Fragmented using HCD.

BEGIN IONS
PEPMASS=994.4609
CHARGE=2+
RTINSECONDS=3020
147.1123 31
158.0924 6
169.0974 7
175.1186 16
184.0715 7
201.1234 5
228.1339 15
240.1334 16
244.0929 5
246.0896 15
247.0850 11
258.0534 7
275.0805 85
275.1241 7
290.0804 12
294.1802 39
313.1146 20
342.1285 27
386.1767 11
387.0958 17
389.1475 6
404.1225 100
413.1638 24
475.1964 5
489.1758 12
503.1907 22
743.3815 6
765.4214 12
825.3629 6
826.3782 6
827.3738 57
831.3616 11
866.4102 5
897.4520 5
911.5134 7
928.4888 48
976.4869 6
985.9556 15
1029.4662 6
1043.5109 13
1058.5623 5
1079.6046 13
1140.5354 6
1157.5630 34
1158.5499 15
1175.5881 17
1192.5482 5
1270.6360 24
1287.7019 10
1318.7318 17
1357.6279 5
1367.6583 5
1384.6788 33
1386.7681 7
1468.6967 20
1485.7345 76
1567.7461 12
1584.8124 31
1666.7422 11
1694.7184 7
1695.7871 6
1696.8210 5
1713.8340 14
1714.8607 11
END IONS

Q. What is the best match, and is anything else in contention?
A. NC(cam)EVTNLNDYRESVFK
Match probability: 99%

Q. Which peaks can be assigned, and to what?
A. 147.1123 y1; 201.1234 int. VT; 228.1339 int. NL; 247.0850 a2; 258.0534 b2-NH3; 275.0805 b2; 290.0804 int. C(cam)E; 294.1802 y2; 387.0958 b3-NH3; 389.1475 int. C(cam)EV; 404.1225 b3; 475.1964 a4; 503.1907 b4; 765.4214 y6; 831.3616 b7; 928.4888 y7; 985.9556 precursor-NH3(2+); 1043.5109 y8; 1140.5354 y9-NH3; 1157.5630 y9; 1270.6360 y10; 1367.6583 y11-NH3; 1384.6788 y11; 1468.6967 y12-NH3; 1485.7345 y12; 1584.8124 y13; 1666.7422 a14; 1694.7184 b14; 1696.8210 y14-NH3; 1713.8340 y14